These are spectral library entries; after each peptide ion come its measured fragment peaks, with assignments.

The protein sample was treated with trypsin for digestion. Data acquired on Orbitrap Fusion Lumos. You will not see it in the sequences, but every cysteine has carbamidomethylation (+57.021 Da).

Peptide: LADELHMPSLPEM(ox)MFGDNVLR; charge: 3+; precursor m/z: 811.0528
104.0524 ; intensité 40 = imm M / 110.0710 ; intensité 167 = imm H / 120.0802 ; intensité 98 = imm F / 157.1331 ; intensité 92 = a2 / 175.1185 ; intensité 191 = y1 / 185.1288 ; intensité 74 = b2 / 199.1074 ; intensité 241 = internal PE-CO / 203.0857 ; intensité 81 /
210.5298 ; intensité 34 / 218.1499 ; intensité 44 / 227.1021 ; intensité 423 = internal PE / 234.1244 ; intensité 94 / 262.1173 ; intensité 34 / 269.1065 ; intensité 99 = internal HM / 288.2017 ; intensité 75 = y2 / 298.1745 ; intensité 44 = internal PSL /
304.2920 ; intensité 36 / 358.1593 ; intensité 42 = internal DEL / 374.1371 ; intensité 386 = internal PEM(ox) / 387.2737 ; intensité 52 = y3 / 429.1973 ; intensité 46 = b4 / 444.2462 ; intensité 166 / 472.4110 ; intensité 36 / 495.2214 ; intensité 56 = internal DELH /
501.3137 ; intensité 443 = y4 / 505.1718 ; intensité 61 / 538.2682 ; intensité 41 / 566.2620 ; intensité 69 / 616.3416 ; intensité 114 = y5 / 626.2572 ; intensité 63 / 644.7911 ; intensité 54 / 651.3491 ; intensité 214 = a6 /
657.8042 ; intensité 47 / 658.3177 ; intensité 51 = b12-H2O++ / 673.3619 ; intensité 921 = y6 / 679.3415 ; intensité 551 = b6 / 697.3049 ; intensité 106 / 782.3870 ; intensité 118 / 783.5733 ; intensité 41 / 792.3503 ; intensité 55 /
820.4286 ; intensité 1000 = y7 / 903.4626 ; intensité 57 / 904.4832 ; intensité 45 / 951.4664 ; intensité 533 = y8 / 957.2446 ; intensité 42 / 966.4592 ; intensité 42 / 967.4783 ; intensité 52 / 976.4611 ; intensité 228 = b9-H2O /
994.4639 ; intensité 227 = b9 / 1034.5081 ; intensité 419 = y9-CH4SO / 1036.4979 ; intensité 68 / 1079.5439 ; intensité 93 / 1089.5366 ; intensité 247 = b10-H2O / 1098.5118 ; intensité 288 = y9 / 1107.5404 ; intensité 377 = b10 / 1109.5621 ; intensité 61 /
1163.5488 ; intensité 174 = y10-CH4SO / 1227.5493 ; intensité 59 = y10 / 1260.6008 ; intensité 456 = y11-CH4SO / 1324.5983 ; intensité 356 = y11 / 1325.6383 ; intensité 58 / 1333.6447 ; intensité 67 = b12 / 1334.6099 ; intensité 39 / 1416.8021 ; intensité 48
Certainty: 0.90
Other contenders: LADELHMPSLPEMM(ox)FGDNVLR, 0.05

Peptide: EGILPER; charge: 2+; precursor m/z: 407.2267
102.0549 ; intensité 36 = a1 / 129.1020 ; intensité 40 / 130.0863 ; intensité 18 / 136.0756 ; intensité 12 / 141.0657 ; intensité 15 / 143.1176 ; intensité 16 / 147.1127 ; intensité 15 / 158.0923 ; intensité 13 = y1-NH3 /
159.0763 ; intensité 13 = a2 / 159.0914 ; intensité 16 / 169.0604 ; intensité 60 = b2-H2O / 175.1187 ; intensité 276 = y1 / 186.1235 ; intensité 13 / 187.0710 ; intensité 77 = b2 / 199.1078 ; intensité 19 = internal PE-CO / 199.1802 ; intensité 19 /
201.1104 ; intensité 132 / 204.1338 ; intensité 63 / 227.1020 ; intensité 43 = internal PE / 234.9170 ; intensité 20 / 244.1290 ; intensité 15 / 254.1496 ; intensité 80 / 257.6538 ; intensité 12 = y4++ / 269.1247 ; intensité 26 /
282.1418 ; intensité 29 = b3-H2O / 286.1504 ; intensité 10 = y2-H2O / 287.1321 ; intensité 19 = y2-NH3 / 300.1528 ; intensité 37 = b3 / 304.1609 ; intensité 54 = y2 / 314.1478 ; intensité 19 / 319.1607 ; intensité 21 / 341.1795 ; intensité 13 /
365.1926 ; intensité 12 / 381.1532 ; intensité 10 / 383.2018 ; intensité 43 = y3-H2O / 384.1866 ; intensité 106 = y3-NH3 / 401.2134 ; intensité 1000 = y3 / 432.2454 ; intensité 14 / 497.2698 ; intensité 25 = y4-NH3 / 514.2972 ; intensité 294 = y4 /
627.3786 ; intensité 56 = y5 / 684.4028 ; intensité 67 = y6
Certainty: 0.99

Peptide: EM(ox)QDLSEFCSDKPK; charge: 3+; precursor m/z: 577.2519
101.0703 ; intensité 108 = imm Q / 102.0547 ; intensité 202 = a1 / 120.0806 ; intensité 732 = imm F / 129.1020 ; intensité 475 = y1-H2O / 130.0861 ; intensité 66 = y1-NH3 / 133.0426 ; intensité 211 = imm C(cam) / 136.0750 ; intensité 85 / 139.0865 ; intensité 69 /
147.1121 ; intensité 106 = y1 / 165.1016 ; intensité 81 / 167.0813 ; intensité 354 / 178.2113 ; intensité 65 / 189.0860 ; intensité 65 = internal SE-CO / 195.0762 ; intensité 485 / 196.0598 ; intensité 167 / 199.0713 ; intensité 144 = internal SE-H2O /
201.1221 ; intensité 176 = internal LS / 213.0864 ; intensité 97 = b2-CH4SO / 217.0811 ; intensité 136 = internal SE / 226.1546 ; intensité 210 = y2-H2O / 244.0926 ; intensité 205 = internal QD / 244.1652 ; intensité 435 = y2 / 259.0743 ; intensité 495 = b2-H2O / 276.1014 ; intensité 65 = internal M(ox)Q /
277.0848 ; intensité 86 = b2 / 308.1060 ; intensité 69 = internal FC / 357.1749 ; intensité 82 = internal QDL / 363.0967 ; intensité 125 = internal CSD / 367.6814 ; intensité 95 = y6++ / 372.2595 ; intensité 256 = y3 / 377.1792 ; intensité 143 / 387.1307 ; intensité 167 = b3-H2O /
409.1747 ; intensité 78 / 421.1342 ; intensité 75 / 427.1835 ; intensité 71 / 438.1584 ; intensité 128 / 465.2306 ; intensité 88 / 485.1346 ; intensité 131 / 487.2865 ; intensité 131 = y4 / 491.1915 ; intensité 90 = internal CSDK /
502.1594 ; intensité 481 = b4-H2O / 520.1718 ; intensité 90 = b4 / 538.2153 ; intensité 72 / 560.2795 ; intensité 65 / 574.3184 ; intensité 693 = y5 / 620.2653 ; intensité 65 / 638.2689 ; intensité 123 / 673.3522 ; intensité 72 /
702.2808 ; intensité 96 = b6-H2O / 718.3368 ; intensité 141 / 718.8206 ; intensité 395 = y12-NH3++ / 734.3472 ; intensité 1000 = y6 / 849.3229 ; intensité 72 = b7 / 881.4155 ; intensité 967 = y7 / 929.4587 ; intensité 410 / 992.4534 ; intensité 120 = y8-H2O /
1010.4474 ; intensité 100 / 1010.4563 ; intensité 220 = y8 / 1097.4939 ; intensité 793 = y9 / 1153.5931 ; intensité 472 / 1210.5713 ; intensité 259 = y10 / 1326.6090 ; intensité 120 / 1453.6566 ; intensité 169 = y12 / 1630.7039 ; intensité 111
Certainty: 0.99

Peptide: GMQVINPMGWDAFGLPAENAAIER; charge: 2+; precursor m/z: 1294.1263
101.0708 ; intensité 137 = imm Q / 108.9950 ; intensité 13 / 113.0706 ; intensité 27 / 129.0653 ; intensité 30 / 159.7217 ; intensité 16 / 161.0734 ; intensité 66 = a2 / 175.1184 ; intensité 70 = y1 / 188.5227 ; intensité 16 /
189.0683 ; intensité 64 = b2 / 200.1390 ; intensité 44 = internal QV-CO / 228.1330 ; intensité 77 = internal QV / 229.0999 ; intensité 21 = internal PM / 245.6467 ; intensité 24 / 286.1239 ; intensité 59 / 298.1391 ; intensité 20 = internal PAE / 304.1596 ; intensité 63 = y2 /
317.1273 ; intensité 583 = b3 / 319.1179 ; intensité 19 / 323.2046 ; intensité 20 / 353.9032 ; intensité 19 / 381.2152 ; intensité 30 / 385.1923 ; intensité 25 / 388.1998 ; intensité 69 = a4 / 400.1645 ; intensité 24 = internal NPMG /
416.1945 ; intensité 275 = b4 / 417.2487 ; intensité 35 = y3 / 430.2147 ; intensité 25 / 444.2062 ; intensité 40 / 446.1805 ; intensité 21 / 468.1864 ; intensité 25 / 472.1968 ; intensité 39 = internal PMGW / 483.2130 ; intensité 26 /
488.2786 ; intensité 46 = y4 / 495.2570 ; intensité 30 / 513.2195 ; intensité 34 / 529.2794 ; intensité 30 = b5 / 559.3181 ; intensité 47 = y5 / 569.2185 ; intensité 27 / 581.2820 ; intensité 22 / 587.2244 ; intensité 124 = internal PMGWD /
598.3042 ; intensité 25 / 626.2997 ; intensité 22 = b6-NH3 / 650.3390 ; intensité 24 / 658.2597 ; intensité 25 = internal PMGWDA / 667.3444 ; intensité 27 / 673.3586 ; intensité 136 = y6 / 802.4094 ; intensité 31 = y7 / 947.4359 ; intensité 25 /
954.4850 ; intensité 22 / 970.4925 ; intensité 1000 = y9 / 1083.5658 ; intensité 73 = y10 / 1084.5844 ; intensité 29 / 1090.4685 ; intensité 23 / 1140.5959 ; intensité 387 = y11 / 1287.6691 ; intensité 220 = y12 / 1358.7041 ; intensité 442 = y13 /
1473.7273 ; intensité 80 = y14 / 1474.7424 ; intensité 92 = y14 isotope / 1716.8098 ; intensité 49 = y16 / 1717.8510 ; intensité 82 / 1944.9004 ; intensité 228 = y18
Certainty: 0.99